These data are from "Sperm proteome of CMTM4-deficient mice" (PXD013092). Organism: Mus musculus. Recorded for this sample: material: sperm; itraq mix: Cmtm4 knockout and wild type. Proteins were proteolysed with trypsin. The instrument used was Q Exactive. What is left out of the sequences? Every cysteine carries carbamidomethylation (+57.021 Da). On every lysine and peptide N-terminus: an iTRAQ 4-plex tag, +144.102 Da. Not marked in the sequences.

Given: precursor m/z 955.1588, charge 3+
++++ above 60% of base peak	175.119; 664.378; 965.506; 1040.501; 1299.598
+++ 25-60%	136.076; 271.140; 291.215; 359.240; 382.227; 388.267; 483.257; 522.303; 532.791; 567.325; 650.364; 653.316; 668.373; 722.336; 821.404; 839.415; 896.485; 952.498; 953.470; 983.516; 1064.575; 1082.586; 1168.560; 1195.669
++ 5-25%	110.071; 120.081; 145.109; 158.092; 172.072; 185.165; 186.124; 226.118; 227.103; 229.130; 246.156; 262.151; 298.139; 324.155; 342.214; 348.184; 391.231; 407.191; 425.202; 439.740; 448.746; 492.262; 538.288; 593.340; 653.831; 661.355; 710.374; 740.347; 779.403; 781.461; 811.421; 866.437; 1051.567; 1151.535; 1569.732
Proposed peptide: VPPETIDSVIVGNVMQSSSDAAYLAR
Confidence in the match: high
Mass error: -0.3 ppm | Bond coverage: 20 of 25 | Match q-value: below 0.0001 | Source protein: 3-ketoacyl-CoA thiolase, mitochondrial (Acaa2, Q8BWT1) | Species: Mus musculus | Observed mass: 2862.455 Da | Residues whose order the peaks leave open: V1-E4, G12-V14
Marked peaks:
y6: 664.378
b8-H2O: 965.506
y10: 1040.501
y12: 1299.598
y1: 175.119
b9: 1082.586
immonium Y: 136.076
int PPETID: 653.316
y9: 953.470
b5: 668.373
b8: 983.516
y11: 1168.560
b9-H2O: 1064.575
int VGN: 271.140
b7: 896.485
b10: 1195.669
y4: 522.303
y3: 359.240
b4: 567.325
b5-H2O: 650.364
y2: 246.156
cleaved tag: 145.109
y11-NH3: 1151.535
y8: 866.437
int PPET: 425.202
int PPE: 324.155
b6: 781.461
int PPETI: 538.288
y15: 1569.732
y7: 779.403
y5: 593.340
int GN: 172.072
y3-NH3: 342.214
int PE: 227.103
y1-NH3: 158.092
y2-NH3: 229.130